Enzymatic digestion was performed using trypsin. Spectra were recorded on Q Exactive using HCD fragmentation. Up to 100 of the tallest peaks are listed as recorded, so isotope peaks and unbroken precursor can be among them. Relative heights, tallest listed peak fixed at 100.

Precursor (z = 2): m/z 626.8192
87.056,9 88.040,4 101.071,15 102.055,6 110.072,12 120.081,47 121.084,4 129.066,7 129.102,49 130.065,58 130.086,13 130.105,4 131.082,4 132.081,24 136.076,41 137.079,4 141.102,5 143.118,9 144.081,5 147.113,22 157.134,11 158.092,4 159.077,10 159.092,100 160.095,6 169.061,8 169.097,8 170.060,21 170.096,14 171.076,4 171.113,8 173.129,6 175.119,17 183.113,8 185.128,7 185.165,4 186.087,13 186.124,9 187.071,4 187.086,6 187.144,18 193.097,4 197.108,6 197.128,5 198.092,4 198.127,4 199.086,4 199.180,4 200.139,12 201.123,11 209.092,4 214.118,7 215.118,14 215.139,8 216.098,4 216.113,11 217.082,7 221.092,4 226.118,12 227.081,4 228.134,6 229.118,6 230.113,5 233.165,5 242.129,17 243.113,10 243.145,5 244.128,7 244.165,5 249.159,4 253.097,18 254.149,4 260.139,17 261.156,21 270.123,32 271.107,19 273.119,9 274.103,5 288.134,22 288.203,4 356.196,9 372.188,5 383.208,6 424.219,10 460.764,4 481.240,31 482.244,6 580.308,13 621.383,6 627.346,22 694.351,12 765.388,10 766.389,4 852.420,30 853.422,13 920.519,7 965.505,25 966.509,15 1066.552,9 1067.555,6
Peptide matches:
* WTLSANVGYNK [99%]
Modifications: none
Elemental formula: C57H85N15O17
Monoisotopic mass: 1251.6248 Da
Precursor mass error: -0.7 ppm
Share of listed intensity explained: 45%
Bond coverage: 10 of 10
Observed mass: 1251.624 Da
Order taken from the database: none
Explained peaks:
87.056,immonium N
129.102,y1-H2O
130.086,y1-NH3
130.105,y1-H2O isotope
136.076,immonium Y
137.079,immonium Y isotope
147.113,y1
159.092,immonium W
160.095,immonium W isotope
243.145,y2-H2O
244.128,y2-NH3
260.139,a2
261.156,y2
270.123,b2-H2O
273.119,internal SAN
288.134,b2
372.188,internal SANV
383.208,b3-H2O
424.219,y3
481.240,y4
482.244,y4 isotope
580.308,y5
694.351,y6
765.388,y7
766.389,y7 isotope
852.420,y8
853.422,y8 isotope
965.505,y9
966.509,y9 isotope
1066.552,y10
1067.555,y10 isotope